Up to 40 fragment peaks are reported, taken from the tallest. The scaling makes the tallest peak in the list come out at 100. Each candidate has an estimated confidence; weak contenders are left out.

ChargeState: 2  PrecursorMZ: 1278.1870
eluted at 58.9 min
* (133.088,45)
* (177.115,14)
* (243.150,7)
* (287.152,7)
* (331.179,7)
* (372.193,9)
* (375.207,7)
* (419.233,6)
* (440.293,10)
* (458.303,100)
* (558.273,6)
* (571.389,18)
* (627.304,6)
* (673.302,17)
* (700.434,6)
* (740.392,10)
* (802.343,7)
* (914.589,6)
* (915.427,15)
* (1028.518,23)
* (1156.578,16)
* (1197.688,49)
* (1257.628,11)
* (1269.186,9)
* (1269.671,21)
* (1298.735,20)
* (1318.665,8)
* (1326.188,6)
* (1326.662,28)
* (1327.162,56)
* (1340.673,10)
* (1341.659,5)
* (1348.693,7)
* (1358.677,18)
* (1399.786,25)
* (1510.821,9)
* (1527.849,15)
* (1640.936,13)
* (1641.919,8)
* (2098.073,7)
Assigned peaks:
- y4, 458.303
- y5, 571.389
- y6, 700.434
- y11, 1197.688
- y12, 1298.735
- y13, 1399.786
- y14, 1527.849
- y15, 1640.936
- b2, 243.150
- b3, 372.193
- b4, 558.273
- b5, 673.302
- b6, 802.343
- b7, 915.427
- b8, 1028.518
- b9, 1156.578
- b10, 1257.628
- b11, 1358.677
- b18, 2098.073
- y4-H2O, 440.293
- y14-NH3, 1510.821
- b11-H2O, 1340.673
- b11-NH3, 1341.659
- p-H2O++, 1269.186
- p-NH3++, 1269.671
- int. PGETLE, 627.304
Leading candidate: NKEWDELLQTTPGETLEIPTLK
Match confidence: 99%
Chemical formula: C114H183N27O39 | Mass error: +16.7 ppm | Explained intensity: 68% | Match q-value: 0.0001 | Precursor neutral mass: 2554.359 Da | Order taken from the database: N1-K2, P12-L16, P19-K22

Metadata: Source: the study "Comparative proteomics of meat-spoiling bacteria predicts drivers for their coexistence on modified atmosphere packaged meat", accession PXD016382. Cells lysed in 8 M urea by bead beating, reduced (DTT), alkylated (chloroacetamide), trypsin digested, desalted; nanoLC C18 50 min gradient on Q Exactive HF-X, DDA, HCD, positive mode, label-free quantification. The sample: material: bacterial cells; medium: meat simulation medium; time: exponential growth phase. The peptides result from digestion with trypsin. Note that the data were acquired on Q Exactive HF-X with HCD fragmentation.